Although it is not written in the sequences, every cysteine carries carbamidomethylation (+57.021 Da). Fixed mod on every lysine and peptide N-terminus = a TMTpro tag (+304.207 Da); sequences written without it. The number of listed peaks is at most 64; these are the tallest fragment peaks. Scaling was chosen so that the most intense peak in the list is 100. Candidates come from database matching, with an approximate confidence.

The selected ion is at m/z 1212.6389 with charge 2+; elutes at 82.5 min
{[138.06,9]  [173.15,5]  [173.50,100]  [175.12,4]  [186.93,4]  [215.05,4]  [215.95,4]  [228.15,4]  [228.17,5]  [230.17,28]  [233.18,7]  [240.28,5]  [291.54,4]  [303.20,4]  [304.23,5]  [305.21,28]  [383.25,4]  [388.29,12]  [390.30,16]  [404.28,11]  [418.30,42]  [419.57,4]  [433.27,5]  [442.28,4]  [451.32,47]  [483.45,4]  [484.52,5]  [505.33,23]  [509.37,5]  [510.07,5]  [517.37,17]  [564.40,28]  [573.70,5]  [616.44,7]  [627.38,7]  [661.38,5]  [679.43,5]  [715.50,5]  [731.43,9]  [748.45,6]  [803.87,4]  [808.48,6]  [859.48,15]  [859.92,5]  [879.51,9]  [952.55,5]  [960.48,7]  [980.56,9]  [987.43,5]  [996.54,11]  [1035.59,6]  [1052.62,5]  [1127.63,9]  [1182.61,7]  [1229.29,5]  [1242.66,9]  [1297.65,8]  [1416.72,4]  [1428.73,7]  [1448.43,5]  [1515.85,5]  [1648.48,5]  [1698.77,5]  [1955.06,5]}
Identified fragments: 451.32 -> y1, 564.40 -> y2, 679.43 -> y3, 808.48 -> y4, 879.51 -> y5, 980.56 -> y6, 1127.63 -> y7, 1242.66 -> y8, 1428.73 -> y9, 960.48 -> y13++, 418.30 -> b1, 505.33 -> b2, 731.43 -> b4, 859.48 -> b5, 996.54 -> b6, 1182.61 -> b7, 1297.65 -> b8, 390.30 -> a1, 305.21 -> tag ion
First choice: ISPEQHWDFTAEDLK (prob. 99%)
Mods: only the fixed ones
Elemental formula: C98[13C]14H168N22[15N]4O33
Theoretical neutral mass: 2423.2618 Da
Intensity explained: 45%
Bond coverage: 13 of 14
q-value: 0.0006
Protein: mitogen-activated protein kinase kinase (Map2k4, A0ABK0L269)
Protein positions: 125-139
Species: Rattus norvegicus
Stretches of unproven order: P3-E4

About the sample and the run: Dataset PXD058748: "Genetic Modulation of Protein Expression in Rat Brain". Source species: Rattus norvegicus. Sample details: material: whole brain. Enzyme: trypsin. The fragmentation method was HCD, and the measurements were made on Orbitrap Fusion.